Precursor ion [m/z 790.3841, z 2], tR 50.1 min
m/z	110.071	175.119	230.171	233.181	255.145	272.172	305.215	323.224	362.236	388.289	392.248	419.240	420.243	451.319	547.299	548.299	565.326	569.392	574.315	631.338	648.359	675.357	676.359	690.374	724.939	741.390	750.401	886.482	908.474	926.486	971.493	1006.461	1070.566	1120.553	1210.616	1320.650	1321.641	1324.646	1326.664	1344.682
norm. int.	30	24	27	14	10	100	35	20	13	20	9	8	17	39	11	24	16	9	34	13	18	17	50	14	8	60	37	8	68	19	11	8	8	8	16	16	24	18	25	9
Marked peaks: 175.119 (y1 +R) | 272.172 (y2 +P) | 1006.461 (y9) | 362.236 (b1 +[TMTpro]-G) | 574.315 (b3 +PD) | 631.338 (b4 +G) | 971.493 (b7 +PWG) | 1070.566 (b8 +V) | 255.145 (y2-NH3) | 908.474 (y9-H3PO4) | 1120.553 (y11-H3PO4) | 1210.616 (b10-H3PO4) | 741.390 (p-H3PO4 2+) | 305.215 (intact tag)
Peptide: [TMTpro]-GPDGPWGVGT[Phospho]PR
Confidence: near certain, 99%
Mods: a TMTpro tag on the N-terminus and phosphorylation on T10; Mass error: +1.3 ppm; Explained intensity: 45%; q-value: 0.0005; Species: Homo sapiens

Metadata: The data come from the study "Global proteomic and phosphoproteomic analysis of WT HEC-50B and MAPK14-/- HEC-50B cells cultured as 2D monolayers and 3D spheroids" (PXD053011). The sample derives from Homo sapiens. CSK lysis, reduction/alkylation, LysC/trypsin digestion, TMTpro 16plex labelling, pooling, high pH reversed-phase fractionation, Fe-NTA phosphopeptide enrichment; nanoLC on Aurora C18, 100 min gradient, Orbitrap Exploris 480 turboTMTpro, HCD. Recorded for this sample: strain: HEC-50B; material: cells; time: 12 days culture; extract: phosphopeptides (Fe-NTA enrichment); mixed conditions: wild type and MAPK14 knockout, 2D monolayer and 3D spheroid; fraction: 1. Proteolysis was carried out with trypsin. Instrument: Orbitrap Exploris 480; fragmentation: HCD.